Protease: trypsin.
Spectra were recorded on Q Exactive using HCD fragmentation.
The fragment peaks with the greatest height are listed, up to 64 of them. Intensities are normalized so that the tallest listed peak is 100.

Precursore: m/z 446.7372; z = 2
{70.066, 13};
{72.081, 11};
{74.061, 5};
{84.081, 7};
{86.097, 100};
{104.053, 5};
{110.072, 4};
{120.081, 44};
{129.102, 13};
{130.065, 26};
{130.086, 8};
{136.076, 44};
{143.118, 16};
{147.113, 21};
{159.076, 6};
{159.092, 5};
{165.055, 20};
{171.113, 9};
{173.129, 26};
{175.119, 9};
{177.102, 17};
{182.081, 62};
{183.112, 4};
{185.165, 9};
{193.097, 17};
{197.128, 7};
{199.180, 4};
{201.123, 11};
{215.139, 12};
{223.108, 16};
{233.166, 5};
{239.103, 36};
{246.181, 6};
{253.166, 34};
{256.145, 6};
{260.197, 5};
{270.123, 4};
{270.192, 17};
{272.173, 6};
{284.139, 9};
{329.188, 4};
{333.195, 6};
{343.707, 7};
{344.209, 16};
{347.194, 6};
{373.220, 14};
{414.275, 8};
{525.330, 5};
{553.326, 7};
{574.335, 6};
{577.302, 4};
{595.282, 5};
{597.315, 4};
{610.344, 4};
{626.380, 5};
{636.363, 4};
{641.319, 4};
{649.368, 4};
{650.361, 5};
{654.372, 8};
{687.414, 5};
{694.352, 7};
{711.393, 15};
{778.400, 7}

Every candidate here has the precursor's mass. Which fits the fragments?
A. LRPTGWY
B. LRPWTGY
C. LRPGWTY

Candidate B. The b and y ion matches total 3 for A, 6 for B and 4 for C.

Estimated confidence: 90%
Marked peaks: 182.081 = y1+; 239.103 = y2+; 270.192 = b2+; 553.326 = b4+; 654.372 = b5+; 711.393 = b6+; 253.166 = b2-NH3+; 636.363 = b5-H2O+; 347.194 = b6-H2O++; 525.330 = a4+; 626.380 = a5+; 159.076 = internal TG; 256.145 = internal PW-CO; 284.139 = internal PW; 70.066 = imm(P); 74.061 = imm(T); 86.097 = imm(L/I); 136.076 = imm(Y); 159.092 = imm(W)